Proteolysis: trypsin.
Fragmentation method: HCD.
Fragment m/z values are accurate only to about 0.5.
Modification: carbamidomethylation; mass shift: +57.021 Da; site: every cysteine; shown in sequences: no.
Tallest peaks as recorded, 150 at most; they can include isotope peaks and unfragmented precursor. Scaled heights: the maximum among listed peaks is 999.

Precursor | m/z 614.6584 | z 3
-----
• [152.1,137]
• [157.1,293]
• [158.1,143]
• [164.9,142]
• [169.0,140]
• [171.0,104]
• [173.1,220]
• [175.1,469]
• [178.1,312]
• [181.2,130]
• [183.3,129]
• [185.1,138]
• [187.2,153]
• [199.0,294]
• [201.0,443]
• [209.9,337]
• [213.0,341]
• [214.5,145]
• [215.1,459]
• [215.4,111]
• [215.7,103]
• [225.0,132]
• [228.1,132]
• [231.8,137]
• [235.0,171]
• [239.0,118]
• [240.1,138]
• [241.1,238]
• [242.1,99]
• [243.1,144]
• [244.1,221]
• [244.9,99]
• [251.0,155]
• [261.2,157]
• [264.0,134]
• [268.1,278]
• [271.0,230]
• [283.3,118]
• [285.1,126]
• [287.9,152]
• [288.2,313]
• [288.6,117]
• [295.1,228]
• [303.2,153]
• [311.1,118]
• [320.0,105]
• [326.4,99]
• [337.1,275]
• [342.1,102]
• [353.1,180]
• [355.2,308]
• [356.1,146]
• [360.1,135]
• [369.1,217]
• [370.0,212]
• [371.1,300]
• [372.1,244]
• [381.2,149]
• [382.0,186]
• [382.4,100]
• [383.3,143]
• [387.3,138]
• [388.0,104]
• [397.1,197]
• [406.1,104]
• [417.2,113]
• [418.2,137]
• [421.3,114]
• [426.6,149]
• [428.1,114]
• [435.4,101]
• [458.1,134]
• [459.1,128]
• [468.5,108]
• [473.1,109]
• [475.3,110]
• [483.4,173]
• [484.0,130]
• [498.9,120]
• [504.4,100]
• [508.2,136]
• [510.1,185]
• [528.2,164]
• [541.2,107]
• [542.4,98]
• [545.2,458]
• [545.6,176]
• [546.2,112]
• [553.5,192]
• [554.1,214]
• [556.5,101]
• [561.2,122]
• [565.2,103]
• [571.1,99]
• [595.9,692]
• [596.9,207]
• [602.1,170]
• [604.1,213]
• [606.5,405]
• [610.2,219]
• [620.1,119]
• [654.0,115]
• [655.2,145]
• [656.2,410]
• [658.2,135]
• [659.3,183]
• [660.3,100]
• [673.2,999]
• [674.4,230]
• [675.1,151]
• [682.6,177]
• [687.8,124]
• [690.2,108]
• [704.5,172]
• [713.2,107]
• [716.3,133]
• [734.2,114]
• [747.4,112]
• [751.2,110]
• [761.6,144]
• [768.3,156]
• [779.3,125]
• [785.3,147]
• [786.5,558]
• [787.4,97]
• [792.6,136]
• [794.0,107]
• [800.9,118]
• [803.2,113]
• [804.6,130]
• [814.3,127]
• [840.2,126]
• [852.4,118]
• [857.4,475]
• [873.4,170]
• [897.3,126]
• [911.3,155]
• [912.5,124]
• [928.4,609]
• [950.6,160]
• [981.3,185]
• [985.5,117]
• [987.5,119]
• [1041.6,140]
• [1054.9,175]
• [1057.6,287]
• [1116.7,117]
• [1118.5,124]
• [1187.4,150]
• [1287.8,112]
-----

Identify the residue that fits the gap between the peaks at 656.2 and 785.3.
For a gap of 129.1, the match is glutamate (E), with residue mass 129.0.

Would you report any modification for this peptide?
No, there is none to report.

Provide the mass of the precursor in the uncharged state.
With 1.00728 as the proton mass, (m/z − 1.00728) × 3 = 1840.953 Da.

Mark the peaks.
175.1: y1 +R; 288.2: y2 +L; 417.2: y3 +E; 545.2: y4 +Q; 673.2: y5 +Q; 786.5: y6 +I; 857.4: y7 +A; 928.4: y8 +A; 1057.6: y9 +E; 243.1: b2 +LE; 656.2: b6; 785.3: b7 +E; 985.5: b9 +EA; 215.1: a2; 674.4: y5 M+1; 787.4: y6 M+1

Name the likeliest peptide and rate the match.
LEATLQEEAAIQQELR, probability 99%